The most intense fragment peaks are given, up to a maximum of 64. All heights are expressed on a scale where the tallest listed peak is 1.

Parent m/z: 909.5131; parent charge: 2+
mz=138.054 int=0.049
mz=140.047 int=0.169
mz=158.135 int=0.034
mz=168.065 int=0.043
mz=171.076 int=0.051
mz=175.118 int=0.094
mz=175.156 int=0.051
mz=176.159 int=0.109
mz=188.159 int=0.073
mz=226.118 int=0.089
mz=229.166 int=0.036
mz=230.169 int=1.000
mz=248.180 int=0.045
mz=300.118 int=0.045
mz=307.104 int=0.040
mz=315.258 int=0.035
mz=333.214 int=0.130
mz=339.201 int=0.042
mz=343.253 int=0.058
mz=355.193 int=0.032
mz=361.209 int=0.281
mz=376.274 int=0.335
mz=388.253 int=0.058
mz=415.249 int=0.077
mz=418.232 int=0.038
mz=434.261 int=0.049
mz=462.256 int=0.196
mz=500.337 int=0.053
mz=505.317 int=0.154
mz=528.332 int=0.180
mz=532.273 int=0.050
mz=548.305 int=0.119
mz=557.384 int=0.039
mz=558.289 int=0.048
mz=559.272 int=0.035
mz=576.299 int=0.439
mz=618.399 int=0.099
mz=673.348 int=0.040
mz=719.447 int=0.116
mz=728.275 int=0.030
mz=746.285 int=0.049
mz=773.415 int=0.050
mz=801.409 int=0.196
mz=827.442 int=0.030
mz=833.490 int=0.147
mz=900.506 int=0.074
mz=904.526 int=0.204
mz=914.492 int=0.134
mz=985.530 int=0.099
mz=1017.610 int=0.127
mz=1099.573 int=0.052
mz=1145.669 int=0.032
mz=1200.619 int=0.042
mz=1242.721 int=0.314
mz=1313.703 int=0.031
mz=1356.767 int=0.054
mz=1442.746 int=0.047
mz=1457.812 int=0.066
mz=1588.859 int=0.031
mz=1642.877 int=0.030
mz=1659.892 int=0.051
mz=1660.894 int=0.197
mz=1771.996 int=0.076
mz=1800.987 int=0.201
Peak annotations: 376.274 y1 +K(tmt), 505.317 y2 +E, 618.399 y3 +L, 719.447 y4 +T, 833.490 y5 +N, 904.526 y6 +A, 1017.610 y7 +L, 1145.669 y8 +Q, 1242.721 y9 +P, 1356.767 y10 +N, 1457.812 y11 +T, 361.209 b1 +(tmt)-M, 462.256 b2 +T, 576.299 b3 +N, 673.348 b4 +P, 801.409 b5 +Q, 914.492 b6 +L, 985.530 b7 +A, 1099.573 b8 +N, 1200.619 b9 +T, 1313.703 b10 +L, 1442.746 b11 +E, 558.289 b3-H2O, 559.272 b3-NH3, 333.214 a1, 434.261 a2, 548.305 a3, 773.415 a5, 900.506 parent-H2O++, 226.118 int PQ, 339.201 int PQL, 230.169 tag ion
Possible peptides:
1. (tmt)-MTNPQLANTLEK(tmt) - secure
Mods: a TMT 6/10/11-plex tag on the N-terminus and a TMT 6/10/11-plex tag on K12 | Elemental formula: C73[13C]8H138N18[15N]2O24S | Mass error: -0.3 ppm | Backbone bonds with an ion: 11 of 11 | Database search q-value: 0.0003 | Protein: Gamma-glutamyltransferase (NEMVEDRAFT_v1g112072, A7SBB1) | Residues: 166-177

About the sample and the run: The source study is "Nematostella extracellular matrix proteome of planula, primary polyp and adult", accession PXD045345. Biological source: Nematostella vectensis. Conditions of this sample: material: decellularized mesoglea (extracellular matrix). The digest was prepared with trypsin. The measurements were made on Q Exactive.